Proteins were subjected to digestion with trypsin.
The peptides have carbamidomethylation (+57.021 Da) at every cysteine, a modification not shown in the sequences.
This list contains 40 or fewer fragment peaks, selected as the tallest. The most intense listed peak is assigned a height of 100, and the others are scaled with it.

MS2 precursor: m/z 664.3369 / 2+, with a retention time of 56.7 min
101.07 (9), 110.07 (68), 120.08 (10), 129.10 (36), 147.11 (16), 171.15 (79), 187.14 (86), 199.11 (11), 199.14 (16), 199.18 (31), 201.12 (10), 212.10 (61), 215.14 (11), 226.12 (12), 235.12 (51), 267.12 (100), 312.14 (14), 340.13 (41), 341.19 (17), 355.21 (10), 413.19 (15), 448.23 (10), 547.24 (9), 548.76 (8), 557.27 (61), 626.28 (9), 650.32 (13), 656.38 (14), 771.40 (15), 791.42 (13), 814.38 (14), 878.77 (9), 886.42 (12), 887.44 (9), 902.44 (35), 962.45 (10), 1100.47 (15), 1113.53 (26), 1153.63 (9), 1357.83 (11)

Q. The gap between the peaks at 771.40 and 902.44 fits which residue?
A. Subtraction gives 131.04, which matches the residue mass of methionine (M) (131.04).

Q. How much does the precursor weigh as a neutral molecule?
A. 1326.659 Da, obtained as 2 × (m/z − 1.00728).

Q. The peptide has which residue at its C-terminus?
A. K (lysine).

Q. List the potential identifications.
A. TLPNMDTSLHAK
Match probability: 0.99

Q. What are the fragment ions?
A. 147.11 -> y_1 | 355.21 -> y_3 | 656.38 -> y_6 | 771.40 -> y_7 | 902.44 -> y_8 | 1113.53 -> y_10 | 215.14 -> b_2 | 557.27 -> b_5 | 129.10 -> y_1-H2O | 201.12 -> y_2-NH3 | 548.76 -> y_10-NH3^2+ | 187.14 -> a_2 | 110.07 -> imm H

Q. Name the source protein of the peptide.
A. Iron-sulfur cluster-binding protein (DD776_01115, A0A438W3E0, Helicobacter pylori), residues 460 to 471 (other genes whose proteins hold it: 33).